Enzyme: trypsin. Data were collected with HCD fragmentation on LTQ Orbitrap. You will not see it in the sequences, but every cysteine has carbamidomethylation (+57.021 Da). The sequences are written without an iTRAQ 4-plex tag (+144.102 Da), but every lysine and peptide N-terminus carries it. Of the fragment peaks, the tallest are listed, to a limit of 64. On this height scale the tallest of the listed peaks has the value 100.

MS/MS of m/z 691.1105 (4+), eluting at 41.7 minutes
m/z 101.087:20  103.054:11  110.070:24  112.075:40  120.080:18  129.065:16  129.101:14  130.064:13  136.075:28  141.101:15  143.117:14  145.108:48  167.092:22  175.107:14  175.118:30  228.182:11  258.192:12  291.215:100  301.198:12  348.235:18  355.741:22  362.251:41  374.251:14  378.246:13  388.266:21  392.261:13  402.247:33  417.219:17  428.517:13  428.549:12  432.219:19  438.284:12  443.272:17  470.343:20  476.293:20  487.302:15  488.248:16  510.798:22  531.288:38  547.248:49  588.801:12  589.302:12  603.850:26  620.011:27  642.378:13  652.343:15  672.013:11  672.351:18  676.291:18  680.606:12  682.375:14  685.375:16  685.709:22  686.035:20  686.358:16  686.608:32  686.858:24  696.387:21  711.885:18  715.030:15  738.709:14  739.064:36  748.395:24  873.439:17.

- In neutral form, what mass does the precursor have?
  Evaluating 4 × (m/z − 1.00728) gives 2760.413 Da.

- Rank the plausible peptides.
  GTEDEVEKYSESVKEAQEK (prob. 0.99)

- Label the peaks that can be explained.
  {"291.215": "y1", "547.248": "b4", "145.108": "tag ion", "531.288": "y3-NH3", "739.064": "y15 3+", "402.247": "y2-H2O", "686.608": "p-H2O 4+", "136.075": "Y immonium", "620.011": "y12 3+", "603.850": "y8 2+", "686.858": "p-NH3 4+", "748.395": "y5", "510.798": "y6 2+", "432.219": "b3", "672.351": "b14 3+ M+1", "711.885": "y10 2+", "676.291": "b5", "652.343": "internal-EKYS", "715.030": "b15 3+", "738.709": "b16 3+", "589.302": "b8 2+ M+1", "588.801": "b8 2+", "672.013": "b14 3+"}